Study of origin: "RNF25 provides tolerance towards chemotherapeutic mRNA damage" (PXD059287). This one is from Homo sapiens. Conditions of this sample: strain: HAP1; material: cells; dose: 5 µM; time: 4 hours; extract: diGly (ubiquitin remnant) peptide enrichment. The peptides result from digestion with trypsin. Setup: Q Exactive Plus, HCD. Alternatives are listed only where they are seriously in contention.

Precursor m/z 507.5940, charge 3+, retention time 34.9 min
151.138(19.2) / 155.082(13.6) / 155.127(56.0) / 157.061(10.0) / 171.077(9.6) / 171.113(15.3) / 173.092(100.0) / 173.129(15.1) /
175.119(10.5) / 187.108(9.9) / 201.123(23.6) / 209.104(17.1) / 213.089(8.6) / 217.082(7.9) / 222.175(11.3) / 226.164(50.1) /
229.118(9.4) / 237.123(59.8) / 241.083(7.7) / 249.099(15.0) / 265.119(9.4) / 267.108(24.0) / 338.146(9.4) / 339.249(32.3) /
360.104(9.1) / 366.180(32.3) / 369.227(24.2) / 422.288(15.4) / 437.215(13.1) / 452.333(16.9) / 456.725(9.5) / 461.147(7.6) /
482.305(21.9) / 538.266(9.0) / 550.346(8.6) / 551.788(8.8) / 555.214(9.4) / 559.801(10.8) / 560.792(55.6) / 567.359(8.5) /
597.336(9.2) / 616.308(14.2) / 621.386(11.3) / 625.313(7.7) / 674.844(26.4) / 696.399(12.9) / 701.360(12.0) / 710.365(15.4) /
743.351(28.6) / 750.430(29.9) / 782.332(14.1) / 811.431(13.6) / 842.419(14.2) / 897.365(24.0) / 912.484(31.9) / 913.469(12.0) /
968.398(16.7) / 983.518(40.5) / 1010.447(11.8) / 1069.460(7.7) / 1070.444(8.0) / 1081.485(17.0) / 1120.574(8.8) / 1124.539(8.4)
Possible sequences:
* TAVEHATDEDILAK[Label:13C(6)15N(2)] [very high, 99%]
Modified residues: a heavy SILAC label on K14; Formula: C58[13C]6H105N15[15N]2O25; Precursor mass error: -0.5 ppm; Explained intensity: 59%; Protein match: Isoform 2 of Lipopolysaccharide-responsive and beige-like anchor protein (LRBA, P50851-2)
Ion assignments: 155.127 y1 | 226.164 y2 | 339.249 y3 | 452.333 y4 | 567.359 y5 | 696.399 y6 | 811.431 y7 | 912.484 y8 | 983.518 y9 | 1120.574 y10 | 560.792 y10(2+) | 625.313 y11(2+) | 674.844 y12(2+) | 710.365 y13(2+) | 173.092 b2 | 538.266 b5 | 551.788 y10-H2O(2+) | 616.308 y11-H2O(2+) | 701.360 y13-H2O(2+) | 155.082 b2-H2O | 171.113 AV internal | 201.123 VE-CO internal | 209.104 HA internal | 217.082 TD internal | 229.118 VE internal | 249.099 EH-H2O internal | 267.108 EH internal | 338.146 EHA internal | 360.104 DED internal | 366.180 VEH internal | 437.215 AVEH internal